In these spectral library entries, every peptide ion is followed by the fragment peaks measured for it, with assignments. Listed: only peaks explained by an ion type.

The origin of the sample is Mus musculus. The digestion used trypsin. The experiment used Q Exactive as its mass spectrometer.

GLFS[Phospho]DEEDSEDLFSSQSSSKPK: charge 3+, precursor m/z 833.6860
(120.081 100.00) Imm-F
(129.102 11.72) y1-H2O
(143.118 31.88) a2
(171.113 10.31) b2
(226.155 4.60) y2-H2O
(244.165 23.01) y2
(372.260 4.21) y3
(468.246 4.15) y9++
(546.324 8.09) y5
(598.325 5.22) y11++
(631.276 5.15) b6-H3PO4
(633.356 18.87) y6
(761.414 8.12) y7
(763.871 12.47) y14++
(821.384 12.40) y15++
(848.445 21.45) y8
(885.903 12.50) y16++
(935.477 46.66) y9
(950.427 11.79) y17++
(1042.450 15.73) y19-H3PO4++
(1082.544 34.81) y10
(1115.981 13.48) y20-H3PO4++
Estimated confidence: 0.99